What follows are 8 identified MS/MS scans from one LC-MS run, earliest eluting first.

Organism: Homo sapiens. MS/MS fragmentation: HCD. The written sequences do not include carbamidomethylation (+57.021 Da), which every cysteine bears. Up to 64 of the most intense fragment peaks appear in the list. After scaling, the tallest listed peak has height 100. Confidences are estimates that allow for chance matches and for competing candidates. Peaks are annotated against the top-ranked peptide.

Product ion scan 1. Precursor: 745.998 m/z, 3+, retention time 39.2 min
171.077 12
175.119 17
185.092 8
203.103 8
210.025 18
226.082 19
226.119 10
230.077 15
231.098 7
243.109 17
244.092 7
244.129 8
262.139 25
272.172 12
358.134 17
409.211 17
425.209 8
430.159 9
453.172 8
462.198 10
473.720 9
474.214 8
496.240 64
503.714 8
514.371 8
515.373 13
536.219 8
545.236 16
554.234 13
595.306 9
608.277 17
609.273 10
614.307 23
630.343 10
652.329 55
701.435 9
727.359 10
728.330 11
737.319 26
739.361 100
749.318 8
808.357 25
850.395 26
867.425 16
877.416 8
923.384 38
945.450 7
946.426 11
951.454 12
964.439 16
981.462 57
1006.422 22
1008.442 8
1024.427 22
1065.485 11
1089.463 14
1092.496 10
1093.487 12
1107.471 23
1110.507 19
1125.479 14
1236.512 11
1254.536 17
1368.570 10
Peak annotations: 262.139 [y2], 409.211 [y3], 496.240 [y4], 595.306 [y5], 652.329 [y6], 739.361 [y7], 867.425 [y8], 981.462 [y9], 1110.507 [y10], 230.077 [b2], 358.134 [b3], 608.277 [b5], 737.319 [b6], 808.357 [b7], 923.384 [b8], 462.198 [b8^2], 1024.427 [b9], 1125.479 [b10], 1254.536 [b11], 1368.570 [b12], 244.129 [y2-H2O], 850.395 [y8-NH3], 425.209 [y8-H2O^2], 964.439 [y9-NH3], 1092.496 [y10-H2O], 1093.487 [y10-NH3], 1006.422 [b9-H2O], 503.714 [b9-H2O^2], 1107.471 [b10-H2O], 554.234 [b10-H2O^2], 1236.512 [b11-H2O], 185.092 [internal TT-H2O], 203.103 [internal TT], 226.082 [internal EN-H2O], 231.098 [internal TE], 243.109 [internal NQ], 244.092 [internal EN], 453.172 [internal HEAD]
Best match: DNQIHEADTTENQSGVSFDK selected as M+1
ID confidence: highly likely
Bond coverage: 16 of 19 | Source protein: Sodium/potassium-transporting ATPase subunit alpha-1 (ATP1A1, P05023)

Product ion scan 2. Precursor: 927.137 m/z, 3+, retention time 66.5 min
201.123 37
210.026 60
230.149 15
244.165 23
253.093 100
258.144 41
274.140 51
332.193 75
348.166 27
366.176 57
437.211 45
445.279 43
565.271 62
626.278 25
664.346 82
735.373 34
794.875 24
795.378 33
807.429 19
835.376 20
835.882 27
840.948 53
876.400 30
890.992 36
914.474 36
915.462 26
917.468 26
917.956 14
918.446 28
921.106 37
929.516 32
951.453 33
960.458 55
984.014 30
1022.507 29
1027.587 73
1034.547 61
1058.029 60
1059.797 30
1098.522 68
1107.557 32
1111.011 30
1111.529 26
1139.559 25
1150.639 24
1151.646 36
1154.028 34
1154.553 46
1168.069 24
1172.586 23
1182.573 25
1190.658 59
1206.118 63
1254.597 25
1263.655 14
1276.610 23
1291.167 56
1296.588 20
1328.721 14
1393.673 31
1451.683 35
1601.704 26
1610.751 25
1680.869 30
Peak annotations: 332.193 [y3], 445.279 [y4], 1027.587 [y11], 1190.658 [y12], 1680.869 [y17], 840.948 [y17^2], 914.474 [y18^2], 1022.507 [y20^2], 1058.029 [y21^2], 1107.557 [y22^2], 1263.655 [y25^2], 253.093 [b2], 366.176 [b3], 437.211 [b4], 565.271 [b5], 664.346 [b6], 735.373 [b7], 951.453 [b9], 1098.522 [b10], 1451.683 [b14], 794.875 [b15^2], 876.400 [b16^2], 1111.011 [b22^2], 258.144 [y2-NH3], 348.166 [b3-H2O], 274.140 [b5-H2O^2], 795.378 [b15^2+i]
Best match: HDIAQVASEFPGAQHYVGGNAALIGQK selected as M+1
ID confidence: highly likely
Bond coverage: 14 of 26 | Source protein: ADP-dependent glucokinase (ADPGK, Q9BRR6)

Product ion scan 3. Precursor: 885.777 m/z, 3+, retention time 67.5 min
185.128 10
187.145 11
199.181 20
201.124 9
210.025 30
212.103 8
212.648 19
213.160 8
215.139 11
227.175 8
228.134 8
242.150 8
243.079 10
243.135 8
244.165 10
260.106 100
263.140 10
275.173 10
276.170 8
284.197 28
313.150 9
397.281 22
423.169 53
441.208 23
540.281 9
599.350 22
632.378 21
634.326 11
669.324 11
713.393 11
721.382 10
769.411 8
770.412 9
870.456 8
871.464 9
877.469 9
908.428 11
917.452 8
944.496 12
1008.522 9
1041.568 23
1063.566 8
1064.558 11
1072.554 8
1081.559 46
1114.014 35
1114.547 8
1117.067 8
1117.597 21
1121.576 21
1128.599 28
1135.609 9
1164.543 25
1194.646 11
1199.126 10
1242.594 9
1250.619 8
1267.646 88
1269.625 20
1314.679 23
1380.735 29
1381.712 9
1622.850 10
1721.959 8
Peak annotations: 275.173 [y2], 632.378 [y5], 1267.646 [y11], 634.326 [y11^2], 1380.735 [y12], 1622.850 [y14], 1081.559 [y19^2], 1117.067 [y20^2], 260.106 [b2], 423.169 [b3], 1250.619 [y11-NH3], 1072.554 [y19-H2O^2], 243.079 [b2-NH3], 313.150 [internal PNT], 441.208 [internal PNTQ], 540.281 [internal PNTQV], 669.324 [internal PNTQVE]
Best match: MQYAPNTQVEILPQGHESPIFKQ
ID confidence: highly likely
Bond coverage: 8 of 22 | Source protein: Macrophage-capping protein (CAPG, P40121)

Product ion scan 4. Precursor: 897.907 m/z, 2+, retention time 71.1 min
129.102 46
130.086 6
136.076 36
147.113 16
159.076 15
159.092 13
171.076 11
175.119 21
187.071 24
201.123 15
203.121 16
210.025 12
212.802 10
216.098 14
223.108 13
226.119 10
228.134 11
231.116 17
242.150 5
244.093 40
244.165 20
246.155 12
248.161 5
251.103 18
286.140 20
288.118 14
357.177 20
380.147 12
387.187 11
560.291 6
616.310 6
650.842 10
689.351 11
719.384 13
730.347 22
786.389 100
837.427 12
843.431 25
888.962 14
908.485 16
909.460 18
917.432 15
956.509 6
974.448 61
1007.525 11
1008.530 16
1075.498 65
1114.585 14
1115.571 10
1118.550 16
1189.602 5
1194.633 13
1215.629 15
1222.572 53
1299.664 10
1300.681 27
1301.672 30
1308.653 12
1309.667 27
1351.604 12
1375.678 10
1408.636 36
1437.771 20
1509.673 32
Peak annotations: 175.119 [y1], 246.155 [y2], 560.291 [y4], 786.389 [y6], 917.432 [y7], 974.448 [y8], 1075.498 [y9], 1222.572 [y10], 1351.604 [y11], 1408.636 [y12], 1509.673 [y13], 187.071 [b2], 286.140 [b3], 387.187 [b4], 159.076 [a2], 288.118 [internal TGE], 159.092 [imm. W]
Best match: DAVTGEFTGMPEQWAR
ID confidence: almost certain
Bond coverage: 12 of 15

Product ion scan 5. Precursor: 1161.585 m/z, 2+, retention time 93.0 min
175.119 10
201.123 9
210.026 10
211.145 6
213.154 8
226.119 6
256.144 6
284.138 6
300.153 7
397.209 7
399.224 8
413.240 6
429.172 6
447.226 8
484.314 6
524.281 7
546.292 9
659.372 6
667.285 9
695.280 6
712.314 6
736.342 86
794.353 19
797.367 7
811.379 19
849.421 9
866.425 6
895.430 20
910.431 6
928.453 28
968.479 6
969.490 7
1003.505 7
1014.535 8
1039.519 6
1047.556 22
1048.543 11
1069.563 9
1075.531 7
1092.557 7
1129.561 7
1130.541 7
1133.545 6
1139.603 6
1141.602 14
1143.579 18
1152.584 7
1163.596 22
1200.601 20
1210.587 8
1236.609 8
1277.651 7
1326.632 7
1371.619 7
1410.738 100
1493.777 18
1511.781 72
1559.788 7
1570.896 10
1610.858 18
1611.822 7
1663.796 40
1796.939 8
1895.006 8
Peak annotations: 1014.535 [y9], 1129.561 [y10], 1200.601 [y11], 1410.738 [y13], 1511.781 [y14], 1610.858 [y15], 1796.939 [y16], 429.172 [b4], 712.314 [b6], 811.379 [b7], 1493.777 [y14-H2O], 695.280 [b6-NH3], 794.353 [b7-NH3], 1152.584 [prec-H2O^2], 300.153 [internal IAD], 397.209 [internal PIAD]
Best match: AENNPWVTPIADQFQLGVSHV
ID confidence: highly likely
Bond coverage: 8 of 20 | Source protein: Ras suppressor protein 1 (RSU1, Q15404)

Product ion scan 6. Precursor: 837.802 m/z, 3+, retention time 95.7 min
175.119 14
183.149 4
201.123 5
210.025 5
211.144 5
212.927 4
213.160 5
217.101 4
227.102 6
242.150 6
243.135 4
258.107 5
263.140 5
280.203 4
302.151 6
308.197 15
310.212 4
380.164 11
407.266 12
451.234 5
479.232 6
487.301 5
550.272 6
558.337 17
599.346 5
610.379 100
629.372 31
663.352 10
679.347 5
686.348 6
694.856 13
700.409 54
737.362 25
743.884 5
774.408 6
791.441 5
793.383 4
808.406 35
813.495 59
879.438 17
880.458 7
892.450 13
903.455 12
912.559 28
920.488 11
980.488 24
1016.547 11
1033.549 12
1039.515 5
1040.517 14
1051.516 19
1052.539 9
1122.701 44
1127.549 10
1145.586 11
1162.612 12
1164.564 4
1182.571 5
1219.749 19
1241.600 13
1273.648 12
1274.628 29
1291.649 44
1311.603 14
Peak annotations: 175.119 [y1], 487.301 [y4], 558.337 [y5], 629.372 [y6], 700.409 [y7], 813.495 [y8], 912.559 [y9], 1122.701 [y11], 1219.749 [y12], 610.379 [y12^2], 242.150 [b2], 791.441 [b7], 920.488 [b8], 1162.612 [b10], 1291.649 [b11], 694.856 [b12^2], 774.408 [b7-NH3], 903.455 [b8-NH3], 1016.547 [b9-NH3], 1145.586 [b10-NH3], 1273.648 [b11-H2O], 1274.628 [b11-NH3], 686.348 [b12-NH3^2], 183.149 [internal PL-CO], 211.144 [internal PL], 213.160 [internal LV], 227.102 [internal EP], 243.135 [internal LE], 308.197 [internal PPL], 310.212 [internal PLV], 407.266 [internal PPLV]
Best match: QLELHGIELEEPPLVLAAANVVR selected as M+1
ID confidence: highly likely
Bond coverage: 13 of 22 | Source protein: Proteasome subunit beta type-9 (PSMB9, P28065)

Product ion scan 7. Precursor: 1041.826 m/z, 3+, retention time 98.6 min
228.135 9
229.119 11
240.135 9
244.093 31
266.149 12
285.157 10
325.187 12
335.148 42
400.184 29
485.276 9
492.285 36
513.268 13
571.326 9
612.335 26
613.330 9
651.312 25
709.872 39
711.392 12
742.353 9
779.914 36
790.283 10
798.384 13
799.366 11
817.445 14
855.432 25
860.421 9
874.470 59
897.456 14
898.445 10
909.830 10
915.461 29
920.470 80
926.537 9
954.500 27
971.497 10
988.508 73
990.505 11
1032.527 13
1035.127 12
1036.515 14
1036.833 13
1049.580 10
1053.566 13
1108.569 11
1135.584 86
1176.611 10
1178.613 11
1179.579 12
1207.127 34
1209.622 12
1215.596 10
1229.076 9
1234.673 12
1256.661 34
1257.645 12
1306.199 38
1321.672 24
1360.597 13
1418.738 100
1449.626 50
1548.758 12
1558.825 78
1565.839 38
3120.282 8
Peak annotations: 492.285 [y4], 817.445 [y7], 874.470 [y8], 988.508 [y9], 1135.584 [y10], 1234.673 [y11], 1321.672 [y12], 1418.738 [y13], 709.872 [y13^2], 915.461 [b9], 1215.596 [b11], 971.497 [y9-NH3], 651.312 [b7-H2O], 798.384 [b8-H2O], 799.366 [b8-NH3], 897.456 [b9-H2O], 898.445 [b9-NH3], 325.187 [internal PNL], 571.326 [internal PNLFV]
Best match: EGSAPNLFVWNDMNEPSVFNGPEVTMLK selected as M+1
ID confidence: highly likely
Bond coverage: 10 of 27 | Source protein: Neutral alpha-glucosidase AB (GANAB, Q14697)

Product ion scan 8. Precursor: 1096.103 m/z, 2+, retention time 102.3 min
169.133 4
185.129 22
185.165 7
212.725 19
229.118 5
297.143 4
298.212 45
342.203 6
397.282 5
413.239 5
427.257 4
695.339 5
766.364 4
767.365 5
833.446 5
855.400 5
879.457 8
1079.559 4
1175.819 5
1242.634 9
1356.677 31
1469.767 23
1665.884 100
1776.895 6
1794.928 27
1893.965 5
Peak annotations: 695.339 [y5], 879.457 [y7], 1242.634 [y10], 1356.677 [y11], 1469.767 [y12], 1665.884 [y14], 833.446 [y14^2], 1794.928 [y15], 185.129 [b2], 298.212 [b3], 397.282 [b4], 229.118 [internal VE], 342.203 [internal LVE], 427.257 [internal LLAE]
Best match: ALLVEPVINSYLLAERDLY
ID confidence: almost certain
Bond coverage: 9 of 18 | Source protein: Protein-glutamine gamma-glutamyltransferase 2 (TGM2, P21980)